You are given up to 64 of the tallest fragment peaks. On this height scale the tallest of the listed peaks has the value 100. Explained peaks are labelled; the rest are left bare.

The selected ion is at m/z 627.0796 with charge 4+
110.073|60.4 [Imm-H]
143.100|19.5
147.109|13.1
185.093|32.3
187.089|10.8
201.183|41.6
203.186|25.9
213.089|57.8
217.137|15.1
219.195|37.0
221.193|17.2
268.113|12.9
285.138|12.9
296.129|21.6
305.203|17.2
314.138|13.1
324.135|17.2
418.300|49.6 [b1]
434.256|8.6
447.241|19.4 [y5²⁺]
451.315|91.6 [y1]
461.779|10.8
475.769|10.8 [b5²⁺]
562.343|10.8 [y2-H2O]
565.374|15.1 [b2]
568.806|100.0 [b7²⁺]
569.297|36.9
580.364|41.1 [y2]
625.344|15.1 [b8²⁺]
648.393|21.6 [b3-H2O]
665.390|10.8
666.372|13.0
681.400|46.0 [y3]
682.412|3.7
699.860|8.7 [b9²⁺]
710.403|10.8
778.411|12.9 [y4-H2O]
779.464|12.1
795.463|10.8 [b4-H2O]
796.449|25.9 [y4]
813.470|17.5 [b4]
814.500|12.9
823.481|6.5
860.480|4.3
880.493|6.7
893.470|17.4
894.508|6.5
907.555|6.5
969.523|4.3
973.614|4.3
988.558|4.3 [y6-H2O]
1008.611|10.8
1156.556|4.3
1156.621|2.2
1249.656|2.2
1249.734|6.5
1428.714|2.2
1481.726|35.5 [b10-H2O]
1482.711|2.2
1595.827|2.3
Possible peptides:
1. [iTRAQ8plex]-LFTFHADIC[Methylthio]TLPDTEK[iTRAQ8plex] [99%]
Mods: an iTRAQ 8-plex tag on the N-terminus, methylthio (MMTS) blocking on C9 and an iTRAQ 8-plex tag on K16; Formula: C99[13C]14H177N25[15N]2O32S2; Explained intensity: 51%; Cleavages seen: 12 of 15; Protein: Albumin (ALB, P02769); Location: 529-544; Neutral mass: 2504.289 Da; Residues whose order the peaks leave open: T3-F4, A6-D7, T10-L11

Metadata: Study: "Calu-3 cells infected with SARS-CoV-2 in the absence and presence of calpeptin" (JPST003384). Sample from Homo sapiens. Sample conditions: strain: Calu-3; material: cells. The enzyme used for digestion was trypsin. Note that the instrument was TripleTOF 5600.